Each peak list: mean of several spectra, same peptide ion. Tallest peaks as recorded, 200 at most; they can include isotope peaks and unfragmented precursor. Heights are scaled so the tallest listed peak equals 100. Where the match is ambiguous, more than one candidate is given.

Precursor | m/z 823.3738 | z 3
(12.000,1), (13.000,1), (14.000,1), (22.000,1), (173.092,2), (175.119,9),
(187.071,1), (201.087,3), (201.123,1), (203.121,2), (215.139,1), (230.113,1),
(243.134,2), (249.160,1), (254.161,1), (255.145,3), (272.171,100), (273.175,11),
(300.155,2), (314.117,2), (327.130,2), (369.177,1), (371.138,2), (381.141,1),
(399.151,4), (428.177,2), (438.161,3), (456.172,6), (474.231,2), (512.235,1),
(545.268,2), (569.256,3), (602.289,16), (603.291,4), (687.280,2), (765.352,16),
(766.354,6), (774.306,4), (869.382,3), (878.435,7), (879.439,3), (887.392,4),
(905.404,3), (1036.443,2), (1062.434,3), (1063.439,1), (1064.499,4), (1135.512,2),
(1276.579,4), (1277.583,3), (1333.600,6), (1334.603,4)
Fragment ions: a2 173.092 | y1 175.119 | int GE 187.071 | b2 201.087 | int SI 201.123 | int EL-28 215.139 | int TQ 230.113 | int EL 243.134 | y2-18 254.161 | y2-17 255.145 | y2 272.171 | y2 13C 273.175 | int GEL 300.155 | b3-18 314.117 | int GPDG 327.130 | int VGPD 369.177 | b4-18 371.138 | int PDGE 399.151 | y4 474.231 | int PDGEL 512.235 | y5 545.268 | y6 602.289 | y6 13C 603.291 | b7-18 687.280 | y7 765.352 | y7 13C 766.354 | b8-18 774.306 | y8 878.435 | y8 13C 879.439 | b9-18 887.392 | b9 905.404 | b10 1036.443 | y10 1064.499 | b11 1135.512 | y12 1276.579 | y12 13C 1277.583 | y13 1333.600 | y13 13C 1334.603
Best hit: EAMGSTQSIMVGPDGELYGASDPR (prob. 0.99)
Modifications: none | Formula: C102H162N28O39S2 | Share of listed intensity explained: 90% | From protein: Glutathione hydrolase proenzyme (ggt, P18956)

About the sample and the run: The sample originates from Escherichia coli. Fragment ions were generated by HCD.